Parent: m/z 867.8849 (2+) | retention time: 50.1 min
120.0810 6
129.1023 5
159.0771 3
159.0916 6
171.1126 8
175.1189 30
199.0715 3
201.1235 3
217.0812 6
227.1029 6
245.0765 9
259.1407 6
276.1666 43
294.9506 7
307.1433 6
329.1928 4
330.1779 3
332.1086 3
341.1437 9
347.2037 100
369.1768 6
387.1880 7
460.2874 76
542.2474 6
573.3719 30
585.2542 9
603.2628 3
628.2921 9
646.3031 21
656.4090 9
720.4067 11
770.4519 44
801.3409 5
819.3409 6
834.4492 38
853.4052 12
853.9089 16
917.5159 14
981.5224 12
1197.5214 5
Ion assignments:
mz,ion
120.0810,immonium F
159.0771,internal GT
171.1126,b2
175.1189,y1
199.0715,internal TD-18
217.0812,internal TD
245.0765,internal DE
259.1407,y2-17
276.1666,y2
329.1928,y3-18
330.1779,y3-17
332.1086,internal DES
347.2037,y3
369.1768,b4-18
387.1880,b4
460.2874,y4
573.3719,y5
585.2542,b6-18
603.2628,b6
656.4090,y6-64
720.4067,y6
770.4519,y7-64
834.4492,y7
917.5159,y8-64
981.5224,y8
Interpretation: LGTDESC[Trioxidation]FNM[Oxidation]ILATR (confidence 90%)
Chemical formula: C70H115N19O28S2
Monoisotopic mass: 1733.7600 Da
Bond coverage: 11 of 14

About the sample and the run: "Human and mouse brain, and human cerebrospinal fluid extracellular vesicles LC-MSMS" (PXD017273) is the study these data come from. The study covers Homo sapiens and Mus musculus. The study develops and quality-controls protocols for separating extracellular vesicles from human and mouse brain tissue and from human cerebrospinal fluid, characterising them biophysically and by proteomics. This deposited run covers the proteome of extracellular vesicles isolated from human cerebrospinal fluid. Sample conditions: material: cerebrospinal fluid extracellular vesicles; extract: phosphatidylserine affinity capture (MagCapture), in-gel digestion. enzyme=trypsin. Spectra from Q Exactive HF, fragmentation method HCD.